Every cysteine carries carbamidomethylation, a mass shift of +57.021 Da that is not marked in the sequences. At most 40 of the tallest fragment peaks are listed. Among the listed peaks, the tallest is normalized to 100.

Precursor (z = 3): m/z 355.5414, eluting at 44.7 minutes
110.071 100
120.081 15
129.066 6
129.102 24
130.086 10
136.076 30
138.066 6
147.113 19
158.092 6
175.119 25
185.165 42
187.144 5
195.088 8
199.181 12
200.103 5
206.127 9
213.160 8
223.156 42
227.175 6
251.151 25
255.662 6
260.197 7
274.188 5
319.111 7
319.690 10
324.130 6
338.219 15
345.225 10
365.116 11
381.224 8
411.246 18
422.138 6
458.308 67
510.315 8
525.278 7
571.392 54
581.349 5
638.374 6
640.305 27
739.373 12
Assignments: immonium H at 110.071 | a2 at 185.165 | y6 at 640.305 | y1-18 at 129.102 | y1 at 147.113 | y7 at 739.373 | y1-17 at 130.086 | y3 at 381.224 | b2 at 213.160 | y5 at 525.278
Top hit: VILVN(deam)GSPHK (prob. 99%)
Chemical formula: C48H81N13O14
Share of listed intensity explained: 37%
Cleavages seen: 6 of 9
Neutral mass: 1063.602 Da

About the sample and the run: Proteolysis: trypsin. Precursors were fragmented using HCD; instrument: Orbitrap Exploris 480.